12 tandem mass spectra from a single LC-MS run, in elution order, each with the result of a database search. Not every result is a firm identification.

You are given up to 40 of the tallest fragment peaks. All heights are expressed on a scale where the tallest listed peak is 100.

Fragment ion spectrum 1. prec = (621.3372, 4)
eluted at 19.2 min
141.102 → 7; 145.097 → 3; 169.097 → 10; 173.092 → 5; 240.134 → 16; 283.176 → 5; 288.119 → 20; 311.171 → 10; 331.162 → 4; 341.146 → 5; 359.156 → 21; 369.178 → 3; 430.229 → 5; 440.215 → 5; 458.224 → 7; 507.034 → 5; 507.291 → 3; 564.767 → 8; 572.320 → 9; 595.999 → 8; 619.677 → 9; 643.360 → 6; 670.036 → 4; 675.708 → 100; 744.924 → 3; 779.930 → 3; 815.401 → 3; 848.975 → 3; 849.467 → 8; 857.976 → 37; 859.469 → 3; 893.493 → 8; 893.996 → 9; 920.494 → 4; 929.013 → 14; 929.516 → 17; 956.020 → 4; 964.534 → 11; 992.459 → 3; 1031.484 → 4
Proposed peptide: TADAVPAAAPEQAPRPAPQSRKPR
Confidence: 0.90
Ion assignments: 675.71 y19^3; 857.98 y15^2; 359.16 b4; 288.12 b3; 929.52 y17^2 M+1; 240.13 int(PAA); 929.01 y17^2; 964.53 y18^2; 311.17 int(PAAA); 169.10 int(PA); 894.00 y16^2 M+1; 572.32 y15^3; 619.68 y17^3; 893.49 y16^2; 596.00 y16^3; 849.47 y15-NH3^2; 141.10 int(PA-CO); 458.22 b5; 643.36 y18^3; 173.09 b2; 440.22 b5-H2O; 430.23 a5; 341.15 b4-H2O; 920.49 y17-NH3^2; 331.16 a4; 956.02 y18-NH3^2; 848.98 y15-H2O^2; 145.10 a2; 369.18 int(AAPE); 744.92 y13^2

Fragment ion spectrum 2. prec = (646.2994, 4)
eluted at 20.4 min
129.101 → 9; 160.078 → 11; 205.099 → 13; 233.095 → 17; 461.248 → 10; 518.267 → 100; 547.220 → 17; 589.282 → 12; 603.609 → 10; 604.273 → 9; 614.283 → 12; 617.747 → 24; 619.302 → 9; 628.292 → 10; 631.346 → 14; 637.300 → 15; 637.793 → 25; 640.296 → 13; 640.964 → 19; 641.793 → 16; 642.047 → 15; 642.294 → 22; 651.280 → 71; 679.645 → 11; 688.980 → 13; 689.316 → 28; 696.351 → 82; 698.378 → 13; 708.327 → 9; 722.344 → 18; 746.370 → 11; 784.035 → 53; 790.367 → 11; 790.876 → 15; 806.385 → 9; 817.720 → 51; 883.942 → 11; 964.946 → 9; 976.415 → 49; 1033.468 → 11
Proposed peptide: MTGQVHGSGC(cam)HLRSAPC(cam)DLGASQR
Confidence: 0.90
Ion assignments: 518.27 y5; 651.28 b18^3; 784.04 y22^3; 817.72 y23^3; 976.42 b18^2; 689.32 y19^3; 642.29 prec-NH3^4 M+1; 722.34 y20^3; 233.10 b2; 641.79 prec-H2O^4; 642.05 prec-NH3^4; 631.35 y6; 688.98 b19^3; 205.10 a2; 1033.47 y19^2; 746.37 y7; 790.37 b15^2; 461.25 y4; 964.95 y18^2

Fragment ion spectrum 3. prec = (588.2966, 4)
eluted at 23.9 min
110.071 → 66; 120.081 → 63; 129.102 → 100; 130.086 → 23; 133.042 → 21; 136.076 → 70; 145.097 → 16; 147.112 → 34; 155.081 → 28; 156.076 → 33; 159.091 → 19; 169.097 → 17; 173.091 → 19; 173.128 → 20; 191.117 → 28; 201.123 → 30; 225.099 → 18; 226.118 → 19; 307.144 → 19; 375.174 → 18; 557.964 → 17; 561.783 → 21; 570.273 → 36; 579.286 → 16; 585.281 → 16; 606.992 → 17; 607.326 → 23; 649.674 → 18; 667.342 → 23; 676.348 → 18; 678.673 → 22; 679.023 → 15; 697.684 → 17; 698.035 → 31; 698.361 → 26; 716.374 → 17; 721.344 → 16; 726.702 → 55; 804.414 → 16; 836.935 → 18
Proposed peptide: ATSGSQFLSEARTGARPASEAGAK
Confidence: 0.90
Ion assignments: 129.10 y1-H2O; 120.08 immonium F; 726.70 y22^3; 147.11 y1; 201.12 y2-NH3; 155.08 b2-H2O; 130.09 y1-NH3; 607.33 y18^3 M+1; 678.67 y20^3; 173.09 b2; 649.67 y19^3; 606.99 y18^3; 697.68 y21^3; 557.96 y17^3; 145.10 a2

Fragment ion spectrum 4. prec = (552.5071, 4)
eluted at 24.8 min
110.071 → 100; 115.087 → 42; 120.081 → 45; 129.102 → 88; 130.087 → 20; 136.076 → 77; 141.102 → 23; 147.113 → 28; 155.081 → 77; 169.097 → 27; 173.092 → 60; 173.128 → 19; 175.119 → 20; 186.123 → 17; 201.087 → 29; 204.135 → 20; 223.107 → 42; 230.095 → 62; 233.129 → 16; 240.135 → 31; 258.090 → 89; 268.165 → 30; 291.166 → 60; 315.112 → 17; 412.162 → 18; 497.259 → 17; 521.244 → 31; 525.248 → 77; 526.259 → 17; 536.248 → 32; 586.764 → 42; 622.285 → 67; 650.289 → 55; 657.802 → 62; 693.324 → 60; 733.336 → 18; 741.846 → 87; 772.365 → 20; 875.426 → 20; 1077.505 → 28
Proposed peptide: AEPC(cam)PGLPAAAMGRHGGGGGDSGK
Confidence: 0.99
Ion assignments: 110.07 immonium H; 258.09 int(PC(cam)); 129.10 y1-H2O; 741.85 y17^2; 155.08 int(PG); 525.25 b16^3; 622.29 y14^2; 230.10 int(PC(cam)-CO); 657.80 y15^2; 693.32 y16^2; 173.09 a2; 291.17 y3; 586.76 y13^2; 223.11 y5-H2O^2; 240.14 int(PAA); 521.24 y12^2; 268.17 int(PGL); 201.09 b2; 147.11 y1; 169.10 int(PA); 141.10 int(PA-CO); 204.14 y2; 875.43 y20^2; 130.09 y1-NH3; 733.34 y17-NH3^2; 412.16 int(PC(cam)PG); 315.11 int(C(cam)PG); 186.12 y2-H2O

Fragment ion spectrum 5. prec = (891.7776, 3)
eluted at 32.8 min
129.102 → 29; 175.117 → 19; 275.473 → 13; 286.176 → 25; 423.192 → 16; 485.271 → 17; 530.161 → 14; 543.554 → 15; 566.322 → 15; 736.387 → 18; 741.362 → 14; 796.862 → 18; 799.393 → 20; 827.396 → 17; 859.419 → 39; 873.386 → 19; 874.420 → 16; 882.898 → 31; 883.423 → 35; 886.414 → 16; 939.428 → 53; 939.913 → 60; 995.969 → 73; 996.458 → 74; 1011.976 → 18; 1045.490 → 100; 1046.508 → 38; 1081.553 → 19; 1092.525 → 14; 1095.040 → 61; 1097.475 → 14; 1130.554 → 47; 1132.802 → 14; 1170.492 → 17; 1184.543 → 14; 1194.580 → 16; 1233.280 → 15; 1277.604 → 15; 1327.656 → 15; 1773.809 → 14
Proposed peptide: LATQAVVLC(cam)SC(cam)QGQLRQAEAENAR
Confidence: 0.90
Ion assignments: 1045.49 y18^2; 995.97 y17^2; 1095.04 y19^2; 939.43 y16^2; 1130.55 y20^2; 859.42 y15^2; 286.18 b3; 175.12 y1; 485.27 b5; 1194.58 y21^2; 566.32 b6-H2O

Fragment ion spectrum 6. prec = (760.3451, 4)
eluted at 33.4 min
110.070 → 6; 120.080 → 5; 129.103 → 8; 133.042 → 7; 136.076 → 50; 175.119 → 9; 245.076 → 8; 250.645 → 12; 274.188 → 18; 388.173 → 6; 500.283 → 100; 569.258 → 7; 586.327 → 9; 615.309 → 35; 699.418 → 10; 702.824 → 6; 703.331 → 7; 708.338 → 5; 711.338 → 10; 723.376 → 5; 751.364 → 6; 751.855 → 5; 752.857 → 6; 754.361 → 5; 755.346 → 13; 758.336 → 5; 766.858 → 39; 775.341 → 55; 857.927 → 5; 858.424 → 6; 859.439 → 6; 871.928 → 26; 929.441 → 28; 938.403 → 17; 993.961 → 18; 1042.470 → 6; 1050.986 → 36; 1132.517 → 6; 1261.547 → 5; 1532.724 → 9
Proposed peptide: TTRQVLC(cam)MNYHQPIDENYC(cam)DPEVR
Confidence: 0.99
Ion assignments: 500.28 y4; 775.34 y6; 136.08 immonium Y; 766.86 b12^2; 1050.99 b17^2; 615.31 y5; 929.44 b15^2; 871.93 b14^2; 993.96 b16^2; 274.19 y2; 938.40 y7; 755.35 b18^3; 250.65 y4^2; 699.42 b6; 175.12 y1; 586.33 b5; 245.08 int(DE); 569.26 int(PIDEN); 133.04 immonium C(cam); 703.33 b11^2 M+1; 859.44 b7; 702.82 b11^2; 110.07 immonium H; 1042.47 b17-NH3^2; 1132.52 b18^2; 388.17 y6^2

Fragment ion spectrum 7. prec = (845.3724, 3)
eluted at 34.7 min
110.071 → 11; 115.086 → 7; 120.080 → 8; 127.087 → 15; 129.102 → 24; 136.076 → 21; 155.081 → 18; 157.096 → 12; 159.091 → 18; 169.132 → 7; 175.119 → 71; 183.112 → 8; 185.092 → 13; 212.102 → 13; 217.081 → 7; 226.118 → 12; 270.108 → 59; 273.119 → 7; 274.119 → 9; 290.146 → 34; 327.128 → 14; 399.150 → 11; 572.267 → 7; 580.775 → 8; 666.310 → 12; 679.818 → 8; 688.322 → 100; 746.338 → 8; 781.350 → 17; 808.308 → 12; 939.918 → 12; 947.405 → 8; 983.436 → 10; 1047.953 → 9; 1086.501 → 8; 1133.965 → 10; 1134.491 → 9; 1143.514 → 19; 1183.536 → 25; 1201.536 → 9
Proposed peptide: LGPGDESWMADGGTPVRTC(cam)AGEDR
Confidence: 0.90
Ion assignments: 688.32 y13^2; 175.12 y1; 270.11 int(PGD); 290.15 y2; 1143.51 y10-NH3; 155.08 int(GP); 159.09 immonium W; 781.35 y15^2; 127.09 int(GP-CO); 327.13 int(GPGD); 212.10 int(GPG); 939.92 y17^2; 399.15 int(PGDE); 1133.97 y21^2; 983.44 y18^2; 274.12 int(SW); 1047.95 y19^2; 947.41 y8-NH3; 679.82 y13-NH3^2; 580.78 y10^2; 273.12 y2-NH3; 217.08 int(ES); 572.27 y10-NH3^2

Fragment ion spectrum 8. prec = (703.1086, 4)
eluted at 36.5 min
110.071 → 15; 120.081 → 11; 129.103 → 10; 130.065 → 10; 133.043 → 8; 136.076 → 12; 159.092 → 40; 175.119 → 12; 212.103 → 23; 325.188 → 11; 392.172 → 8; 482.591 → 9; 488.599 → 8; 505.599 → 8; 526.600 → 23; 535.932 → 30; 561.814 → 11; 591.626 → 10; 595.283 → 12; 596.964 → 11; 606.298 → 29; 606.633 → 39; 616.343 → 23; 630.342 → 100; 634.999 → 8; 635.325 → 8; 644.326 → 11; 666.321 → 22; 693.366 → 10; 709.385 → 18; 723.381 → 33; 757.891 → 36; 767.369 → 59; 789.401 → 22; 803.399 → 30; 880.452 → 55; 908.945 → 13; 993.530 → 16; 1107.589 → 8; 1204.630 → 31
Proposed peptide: LRAYRPPGPGGHWC(cam)PNILTAYQER
Confidence: 0.90
Ion assignments: 630.34 b12^2; 767.37 y6; 880.45 y7; 159.09 immonium W; 606.63 b16^3 M+1; 723.38 b13^2; 1204.63 y10; 535.93 b14^3; 803.40 b14^2; 606.30 b16^3; 212.10 int(PN); 666.32 y5; 993.53 y8; 110.07 immonium H; 908.95 b16^2; 595.28 y4; 175.12 y1; 136.08 immonium Y; 561.81 b11^2; 325.19 int(PNI); 482.59 b13^3; 1107.59 y9; 133.04 immonium C(cam)

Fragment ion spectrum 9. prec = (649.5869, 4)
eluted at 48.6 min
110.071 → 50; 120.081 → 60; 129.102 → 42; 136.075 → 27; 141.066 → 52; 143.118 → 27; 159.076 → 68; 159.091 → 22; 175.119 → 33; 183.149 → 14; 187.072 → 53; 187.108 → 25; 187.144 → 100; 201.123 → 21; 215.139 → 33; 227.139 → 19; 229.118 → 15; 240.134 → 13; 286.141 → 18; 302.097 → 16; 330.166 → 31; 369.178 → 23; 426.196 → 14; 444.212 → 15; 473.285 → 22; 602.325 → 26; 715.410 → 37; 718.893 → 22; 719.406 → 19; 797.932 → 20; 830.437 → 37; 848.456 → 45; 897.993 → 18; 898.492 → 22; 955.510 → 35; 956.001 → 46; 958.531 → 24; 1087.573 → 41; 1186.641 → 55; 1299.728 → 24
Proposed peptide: GEDGLTLDVTGTHLVEKDIENLAR
Confidence: 0.99
Ion assignments: 187.14 int(LT-CO); 159.08 a2; 1186.64 y10; 187.07 b2; 110.07 immonium H; 848.46 y15^2; 1087.57 y9; 830.44 y7; 715.41 y6; 955.51 y17^2; 215.14 int(LT); 175.12 y1; 330.17 int(TLD); 602.33 y5; 1299.73 y11; 958.53 y8; 473.29 y4; 898.49 y16^2 M+1; 718.89 y12^2; 201.12 int(VT); 797.93 y14^2; 897.99 y16^2; 286.14 int(DGL); 302.10 b3; 229.12 int(LD)

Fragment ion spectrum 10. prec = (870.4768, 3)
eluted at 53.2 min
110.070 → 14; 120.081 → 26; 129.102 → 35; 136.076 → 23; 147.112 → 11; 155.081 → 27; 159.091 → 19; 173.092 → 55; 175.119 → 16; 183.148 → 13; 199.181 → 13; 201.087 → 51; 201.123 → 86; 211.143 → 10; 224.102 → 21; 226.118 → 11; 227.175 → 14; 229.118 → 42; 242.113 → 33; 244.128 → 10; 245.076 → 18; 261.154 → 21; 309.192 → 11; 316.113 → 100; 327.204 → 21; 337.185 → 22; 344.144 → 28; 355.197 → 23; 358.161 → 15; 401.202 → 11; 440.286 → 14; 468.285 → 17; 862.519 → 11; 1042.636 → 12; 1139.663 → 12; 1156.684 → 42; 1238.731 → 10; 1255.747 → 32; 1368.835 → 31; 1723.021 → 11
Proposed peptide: AEDIDIETPGSILVNTNLRALINK
Confidence: 0.90
Ion assignments: 316.11 b3; 201.12 int(SI); 173.09 a2; 201.09 b2; 1156.68 y10; 229.12 int(DI); 129.10 y1-H2O; 242.11 int(PGS); 1255.75 y11; 1368.84 y12; 344.14 int(DID); 155.08 int(PG); 355.20 int(PGSI); 261.15 y2; 327.20 int(LVN); 224.10 int(PGS-H2O); 245.08 int(ED); 468.29 int(PGSIL); 358.16 int(EDI); 227.18 int(IL); 440.29 int(ILVN); 199.18 int(IL-CO); 1139.66 y10-NH3; 1042.64 y9; 147.11 y1; 1723.02 y16; 244.13 y2-NH3; 1238.73 y11-NH3

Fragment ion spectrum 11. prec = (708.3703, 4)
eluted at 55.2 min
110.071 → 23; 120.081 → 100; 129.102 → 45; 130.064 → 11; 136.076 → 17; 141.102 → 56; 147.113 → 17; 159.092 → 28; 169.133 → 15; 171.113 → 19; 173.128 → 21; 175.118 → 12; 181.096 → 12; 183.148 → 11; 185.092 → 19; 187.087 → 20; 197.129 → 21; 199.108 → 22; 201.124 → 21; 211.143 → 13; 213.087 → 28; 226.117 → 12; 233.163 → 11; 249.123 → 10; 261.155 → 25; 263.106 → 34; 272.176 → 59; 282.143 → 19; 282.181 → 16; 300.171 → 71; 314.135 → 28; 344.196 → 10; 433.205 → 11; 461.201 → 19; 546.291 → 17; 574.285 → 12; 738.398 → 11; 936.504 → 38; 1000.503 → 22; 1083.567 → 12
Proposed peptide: LWLPDTFIVNAKSAWFHDVTVENK
Confidence: 0.60
Ion assignments: 120.08 immonium F; 300.17 b2; 272.18 a2; 129.10 y1-H2O; 936.50 b16-H2O^2; 159.09 immonium W; 314.14 int(PDT); 261.16 y2; 110.07 immonium H; 187.09 y3-NH3^2; 461.20 int(PDTF); 147.11 y1; 574.29 int(PDTFI)

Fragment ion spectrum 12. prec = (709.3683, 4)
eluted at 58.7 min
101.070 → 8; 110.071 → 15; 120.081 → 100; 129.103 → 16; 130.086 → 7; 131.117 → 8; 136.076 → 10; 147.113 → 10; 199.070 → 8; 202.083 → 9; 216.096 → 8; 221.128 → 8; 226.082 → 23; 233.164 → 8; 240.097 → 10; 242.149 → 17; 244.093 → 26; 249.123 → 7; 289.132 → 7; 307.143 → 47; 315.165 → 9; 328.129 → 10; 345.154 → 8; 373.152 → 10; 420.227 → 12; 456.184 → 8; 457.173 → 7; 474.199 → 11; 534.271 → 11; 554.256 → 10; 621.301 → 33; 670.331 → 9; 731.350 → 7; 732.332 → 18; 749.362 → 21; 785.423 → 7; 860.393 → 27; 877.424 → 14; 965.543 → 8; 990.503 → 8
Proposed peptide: ENFTGSETLKHLVLQFLQQSNLC(cam)K
Confidence: 0.90
Ion assignments: 120.08 immonium F; 307.14 y2; 621.30 y5; 860.39 y7-NH3; 244.09 b2; 226.08 b2-H2O; 749.36 y6; 732.33 y6-NH3; 242.15 int(LQ); 129.10 y1-H2O; 110.07 immonium H; 877.42 y7; 420.23 y3; 474.20 b4-H2O; 534.27 y4; 147.11 y1; 373.15 b3-H2O; 202.08 int(SN); 670.33 b12-H2O^2; 315.17 int(SNL); 221.13 int(FT-CO); 101.07 immonium Q; 216.10 a2; 990.50 y8; 731.35 y6-H2O; 249.12 int(FT); 130.09 y1-NH3; 289.13 y2-H2O; 785.42 b14^2

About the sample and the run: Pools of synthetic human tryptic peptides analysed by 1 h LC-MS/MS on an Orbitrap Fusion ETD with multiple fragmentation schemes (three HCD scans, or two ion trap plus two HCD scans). Experimental condition: run type: standard. Spectra were acquired by HCD fragmentation. Material: synthetic peptides.